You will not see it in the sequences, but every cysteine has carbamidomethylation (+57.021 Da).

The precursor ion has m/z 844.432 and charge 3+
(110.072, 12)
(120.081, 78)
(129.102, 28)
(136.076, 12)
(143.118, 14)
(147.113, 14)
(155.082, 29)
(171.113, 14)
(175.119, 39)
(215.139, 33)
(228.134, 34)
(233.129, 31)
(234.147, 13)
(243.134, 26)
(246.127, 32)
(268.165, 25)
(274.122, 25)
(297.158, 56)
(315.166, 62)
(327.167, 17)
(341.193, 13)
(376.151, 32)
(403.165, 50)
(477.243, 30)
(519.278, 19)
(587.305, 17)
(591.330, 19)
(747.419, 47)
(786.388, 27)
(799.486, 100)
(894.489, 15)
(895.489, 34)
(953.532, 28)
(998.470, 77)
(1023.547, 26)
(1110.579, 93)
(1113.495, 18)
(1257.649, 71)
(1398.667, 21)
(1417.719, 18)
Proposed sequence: VADKPLTEDQMTGETLALVLGDSK
Confidence: 60%
Neutral mass: 2530.274 Da
Labelled peaks: 129.102 = y1-H2O | 143.118 = a2 | 147.113 = y1 | 171.113 = b2 | 234.147 = y2 | 519.278 = y5 | 1417.719 = y14-NH3

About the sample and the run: The study covers Spodoptera frugiperda and Trichoplusia ni. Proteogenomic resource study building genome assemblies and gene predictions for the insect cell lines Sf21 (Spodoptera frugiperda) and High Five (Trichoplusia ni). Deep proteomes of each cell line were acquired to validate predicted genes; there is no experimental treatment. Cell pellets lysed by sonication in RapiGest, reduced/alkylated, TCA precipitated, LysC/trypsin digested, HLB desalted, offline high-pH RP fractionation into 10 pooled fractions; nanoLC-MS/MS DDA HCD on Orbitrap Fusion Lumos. Sample details: strain: Sf21; material: cells; extract: tryptic peptides, high pH reversed-phase prefractionated; method: MaxQuant Andromeda peak list, HCD FTMS. Digestion: trypsin. Peaks come from MaxQuant's processed lists, in which most multiply charged fragments are given as 1+.